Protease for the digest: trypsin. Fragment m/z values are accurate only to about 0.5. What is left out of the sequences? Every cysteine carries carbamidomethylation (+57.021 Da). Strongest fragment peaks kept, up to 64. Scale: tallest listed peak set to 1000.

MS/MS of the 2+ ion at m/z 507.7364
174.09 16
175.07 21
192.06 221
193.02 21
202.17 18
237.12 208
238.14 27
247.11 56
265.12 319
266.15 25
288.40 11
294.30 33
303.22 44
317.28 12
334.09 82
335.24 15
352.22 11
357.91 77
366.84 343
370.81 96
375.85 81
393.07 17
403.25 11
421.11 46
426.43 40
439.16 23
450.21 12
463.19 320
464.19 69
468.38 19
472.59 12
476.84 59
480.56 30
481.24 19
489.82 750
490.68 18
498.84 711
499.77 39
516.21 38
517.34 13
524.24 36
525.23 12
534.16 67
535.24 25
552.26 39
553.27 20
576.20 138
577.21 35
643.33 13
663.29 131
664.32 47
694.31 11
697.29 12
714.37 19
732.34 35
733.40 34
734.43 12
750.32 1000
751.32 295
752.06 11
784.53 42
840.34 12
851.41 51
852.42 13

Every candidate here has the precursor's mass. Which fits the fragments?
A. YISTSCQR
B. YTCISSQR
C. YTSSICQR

C, namely YTSSICQR.

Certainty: 99%
Peak assignments: y6 = 750.32, parent-H2O++ = 498.84, y6-H2O++ = 366.84, y3 = 463.19, b2 = 265.12, y6 iso1 = 751.32, a2 = 237.12, y4 = 576.20, y5 = 663.29, b3-H2O = 334.09, y6++ = 375.85, y3 iso1 = 464.19, b5-H2O = 534.16, b2-H2O = 247.11, y7 = 851.41, y5 iso1 = 664.32, b4-H2O = 421.11, y2 = 303.22, b5 = 552.26, a5 = 524.24, y4 iso1 = 577.21, y6-H2O = 732.34, b5-H2O iso1 = 535.24, b4 = 439.16, y1 = 175.07, y7 iso1 = 852.42